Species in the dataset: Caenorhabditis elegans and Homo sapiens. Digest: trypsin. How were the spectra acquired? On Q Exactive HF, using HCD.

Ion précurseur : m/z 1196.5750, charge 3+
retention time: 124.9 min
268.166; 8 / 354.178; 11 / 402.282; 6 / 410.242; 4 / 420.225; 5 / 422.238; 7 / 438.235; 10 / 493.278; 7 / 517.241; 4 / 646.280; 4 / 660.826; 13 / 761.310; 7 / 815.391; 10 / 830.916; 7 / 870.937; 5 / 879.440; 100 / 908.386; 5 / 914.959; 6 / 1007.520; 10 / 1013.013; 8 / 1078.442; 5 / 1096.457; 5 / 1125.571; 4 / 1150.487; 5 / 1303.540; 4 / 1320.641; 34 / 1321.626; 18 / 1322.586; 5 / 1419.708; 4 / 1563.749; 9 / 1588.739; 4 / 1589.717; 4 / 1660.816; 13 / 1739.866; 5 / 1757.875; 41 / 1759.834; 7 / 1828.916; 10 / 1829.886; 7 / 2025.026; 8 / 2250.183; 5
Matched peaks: 402.282: y3 +VRK, 1007.520: y8, 1320.641: y11 +PTD, 660.826: y11^2+, 1419.708: y12 +V, 1563.749: y14 +GS, 1660.816: y15 +P, 830.916: y15^2+, 1757.875: y16 +P, 879.440: y16^2+, 1828.916: y17 +A, 914.959: y17^2+, 2025.026: y19 +PV, 1013.013: y19^2+, 1125.571: y21^2+ +PQ, 1150.487: b9, 1739.866: y16-H2O, 870.937: y16-NH3^2+, 268.166: internal PVA, 354.178: internal QPQ, 422.238: internal PQPV, 438.235: internal PPGSV, 493.278: internal PQPVA, 517.241: internal PQQY, 646.280: internal PQQYE, 761.310: internal PQQYED
Putative peptide: NQPQQYEDFSTPQPVAPPGSVPTDEEFAEVRK
Assignment confidence: 90%
Calculated mass: 3586.6852 Da
Error: +5.0 ppm
Share of listed intensity explained: 80%
Backbone bonds with an ion: 11 of 31
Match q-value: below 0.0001
Taxon: Caenorhabditis elegans
Neutral mass: 3586.703 Da